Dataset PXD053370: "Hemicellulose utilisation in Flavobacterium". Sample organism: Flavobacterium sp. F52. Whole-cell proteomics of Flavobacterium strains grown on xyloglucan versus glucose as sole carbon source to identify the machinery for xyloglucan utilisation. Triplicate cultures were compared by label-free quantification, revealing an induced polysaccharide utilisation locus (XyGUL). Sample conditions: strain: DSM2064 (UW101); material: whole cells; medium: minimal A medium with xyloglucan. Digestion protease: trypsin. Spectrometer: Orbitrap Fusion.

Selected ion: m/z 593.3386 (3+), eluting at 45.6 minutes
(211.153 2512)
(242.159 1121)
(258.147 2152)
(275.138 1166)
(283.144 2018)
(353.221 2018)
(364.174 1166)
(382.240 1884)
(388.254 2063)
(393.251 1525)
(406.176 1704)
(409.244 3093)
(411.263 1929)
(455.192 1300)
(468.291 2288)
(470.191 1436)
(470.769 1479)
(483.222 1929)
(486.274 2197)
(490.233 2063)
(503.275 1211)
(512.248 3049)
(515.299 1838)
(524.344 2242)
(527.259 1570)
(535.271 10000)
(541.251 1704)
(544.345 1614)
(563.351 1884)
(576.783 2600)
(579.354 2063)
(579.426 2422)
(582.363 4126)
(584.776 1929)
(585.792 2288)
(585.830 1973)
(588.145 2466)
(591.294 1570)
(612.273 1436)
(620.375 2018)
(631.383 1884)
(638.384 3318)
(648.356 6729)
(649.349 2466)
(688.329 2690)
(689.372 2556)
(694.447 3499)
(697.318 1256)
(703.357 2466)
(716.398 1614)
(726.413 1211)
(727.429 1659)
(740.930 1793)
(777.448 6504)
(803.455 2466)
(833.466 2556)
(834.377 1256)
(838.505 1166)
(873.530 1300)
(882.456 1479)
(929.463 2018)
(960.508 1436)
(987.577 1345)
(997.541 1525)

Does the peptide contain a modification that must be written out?
No, none to report.

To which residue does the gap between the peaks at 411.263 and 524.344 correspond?
Gap 113.081: leucine or isoleucine (L/I), residue mass 113.084.

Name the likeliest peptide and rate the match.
{"LSPILGLSGYFEILQK": "99%"}

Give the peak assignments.
- y(3), 388.254
- y(6), 777.448
- y(7)++, 470.769
- y(8), 997.541
- y(13)++, 740.930
- b(4), 411.263
- b(5), 524.344
- b(7), 694.447
- b(9), 838.505
- y(2)-NH3, 258.147
- b(4)-H2O, 393.251
- b(6)-H2O, 563.351